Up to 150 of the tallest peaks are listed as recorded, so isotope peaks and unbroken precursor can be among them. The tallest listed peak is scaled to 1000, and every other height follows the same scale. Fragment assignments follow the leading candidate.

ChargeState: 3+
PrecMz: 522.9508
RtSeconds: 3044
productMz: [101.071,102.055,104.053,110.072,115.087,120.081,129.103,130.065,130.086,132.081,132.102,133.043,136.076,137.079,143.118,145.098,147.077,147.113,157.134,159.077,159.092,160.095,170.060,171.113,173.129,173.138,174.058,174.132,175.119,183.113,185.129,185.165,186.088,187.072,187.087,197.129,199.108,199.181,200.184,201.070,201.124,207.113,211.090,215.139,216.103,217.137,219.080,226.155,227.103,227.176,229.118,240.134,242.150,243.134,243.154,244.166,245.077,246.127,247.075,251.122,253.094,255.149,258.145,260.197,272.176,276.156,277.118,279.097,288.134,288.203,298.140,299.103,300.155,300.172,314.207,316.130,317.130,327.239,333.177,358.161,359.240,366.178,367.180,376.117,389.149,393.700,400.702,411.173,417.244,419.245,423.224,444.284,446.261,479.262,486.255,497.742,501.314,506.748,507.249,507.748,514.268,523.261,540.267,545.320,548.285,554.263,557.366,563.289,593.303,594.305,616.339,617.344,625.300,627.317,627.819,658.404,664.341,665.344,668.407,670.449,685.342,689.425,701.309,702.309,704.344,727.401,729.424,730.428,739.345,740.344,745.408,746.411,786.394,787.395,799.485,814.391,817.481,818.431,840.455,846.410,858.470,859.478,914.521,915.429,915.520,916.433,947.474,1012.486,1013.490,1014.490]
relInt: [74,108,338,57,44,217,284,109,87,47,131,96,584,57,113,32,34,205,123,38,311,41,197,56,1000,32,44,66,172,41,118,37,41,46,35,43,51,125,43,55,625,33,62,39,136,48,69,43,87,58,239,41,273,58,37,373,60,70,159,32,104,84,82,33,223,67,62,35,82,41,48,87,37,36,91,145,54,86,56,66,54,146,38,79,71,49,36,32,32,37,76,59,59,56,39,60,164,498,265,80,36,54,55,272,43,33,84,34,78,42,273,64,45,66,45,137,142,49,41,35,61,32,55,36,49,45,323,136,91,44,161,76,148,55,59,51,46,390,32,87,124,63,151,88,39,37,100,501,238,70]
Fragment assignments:
175.119,y1 +R
288.203,y2 +L
419.245,y3 +M
548.285,y4 +E
685.342,y5 +H
786.394,y6 +T
393.700,y6²⁺
915.429,y7 +E
1012.486,y8 +P
506.748,y8²⁺
563.289,y9²⁺ +L
627.317,y11²⁺ +AG
201.124,b2 +SI
314.207,b3 +L
497.742,y8-H2O²⁺
183.113,b2-H2O
173.129,a2
242.150,internal-LAG
102.055,immonium E
104.053,immonium M
110.072,immonium H
174.132,a2 iso1
243.154,internal-LAG iso1
507.249,y8²⁺ iso1
507.748,y8²⁺ iso2
627.819,y11²⁺ iso1
787.395,y6 iso1
916.433,y7 iso1
1013.490,y8 iso1
1014.490,y8 iso2
Shortlist:
  SILAGLPETHEMLR (99%)
Mods: none
Chemical formula: C68H115N19O21S
Calculated monoisotopic mass: 1565.8236 Da
Error: +4.5 ppm
Intensity explained: 32%
Protein match: Short-chain specific acyl-CoA dehydrogenase, mitochondrial (LOC116288799, A0A6P8H554)
Protein positions: 37-50
Neutral mass: 1565.831 Da
Specificity: one end was not made by the enzyme

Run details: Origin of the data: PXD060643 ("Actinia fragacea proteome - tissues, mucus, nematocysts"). Organism: Actinia fragacea. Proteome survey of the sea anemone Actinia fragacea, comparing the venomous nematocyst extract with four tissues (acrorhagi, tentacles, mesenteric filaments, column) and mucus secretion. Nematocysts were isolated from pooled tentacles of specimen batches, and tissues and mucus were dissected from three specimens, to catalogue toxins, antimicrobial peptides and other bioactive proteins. Experimental condition: extract: SDT buffer protein extract, trypsin digest. The proteins underwent trypsin digestion. The spectra come from Q Exactive HF, and fragmentation was by HCD.